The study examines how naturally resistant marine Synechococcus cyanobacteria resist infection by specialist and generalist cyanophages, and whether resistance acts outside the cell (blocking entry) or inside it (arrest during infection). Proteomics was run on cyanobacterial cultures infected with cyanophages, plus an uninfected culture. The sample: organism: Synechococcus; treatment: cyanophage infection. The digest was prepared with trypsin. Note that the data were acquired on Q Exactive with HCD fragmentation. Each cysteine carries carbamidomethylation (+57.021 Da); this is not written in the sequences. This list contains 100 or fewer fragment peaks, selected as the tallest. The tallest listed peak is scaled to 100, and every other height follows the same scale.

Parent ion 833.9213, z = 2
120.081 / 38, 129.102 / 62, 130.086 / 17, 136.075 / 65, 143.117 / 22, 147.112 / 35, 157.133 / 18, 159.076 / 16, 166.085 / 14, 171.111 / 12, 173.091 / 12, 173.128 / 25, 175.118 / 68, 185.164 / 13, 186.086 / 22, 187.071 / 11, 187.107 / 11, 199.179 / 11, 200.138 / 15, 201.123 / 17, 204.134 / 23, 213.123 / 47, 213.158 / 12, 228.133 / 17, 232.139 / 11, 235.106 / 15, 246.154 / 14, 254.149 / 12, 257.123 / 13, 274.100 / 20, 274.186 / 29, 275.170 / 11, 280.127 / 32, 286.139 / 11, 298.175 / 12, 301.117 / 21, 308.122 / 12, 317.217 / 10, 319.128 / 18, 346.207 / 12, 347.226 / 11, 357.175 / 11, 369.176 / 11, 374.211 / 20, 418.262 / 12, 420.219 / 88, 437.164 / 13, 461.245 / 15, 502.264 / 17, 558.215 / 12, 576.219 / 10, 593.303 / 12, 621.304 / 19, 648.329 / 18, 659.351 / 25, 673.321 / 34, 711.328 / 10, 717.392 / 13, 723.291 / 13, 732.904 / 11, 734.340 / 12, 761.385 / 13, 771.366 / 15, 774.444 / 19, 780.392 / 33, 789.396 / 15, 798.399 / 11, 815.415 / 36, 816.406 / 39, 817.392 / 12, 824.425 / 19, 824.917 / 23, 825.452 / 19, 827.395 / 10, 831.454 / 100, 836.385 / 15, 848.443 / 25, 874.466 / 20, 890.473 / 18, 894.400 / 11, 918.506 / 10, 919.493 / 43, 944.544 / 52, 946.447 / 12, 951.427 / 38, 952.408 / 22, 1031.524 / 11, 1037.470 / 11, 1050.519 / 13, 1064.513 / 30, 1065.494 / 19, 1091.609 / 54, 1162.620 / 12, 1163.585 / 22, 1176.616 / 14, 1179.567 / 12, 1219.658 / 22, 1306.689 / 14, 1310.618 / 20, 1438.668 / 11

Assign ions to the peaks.
immonium F 120.08
y1-H2O 129.10
y1-NH3 130.09
y1 147.11
b2 159.08
int. IGG 228.13
b3 274.10
y3 347.23
int. GGEL 357.18
y4 418.26
b7-H2O 558.22
b7 576.22
b8 723.29
y8 774.44
prec-H2O++ 824.92
y9 831.45
b9 836.39
y10 944.54
y11 1091.61
y12 1162.62
y13 1219.66
y14 1306.69

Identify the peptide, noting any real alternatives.
SADSSGAFIGGGELASLK
Chance of being right: 90%

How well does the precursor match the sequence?
theoretical_mz=833.9178; error=+4.2 ppm.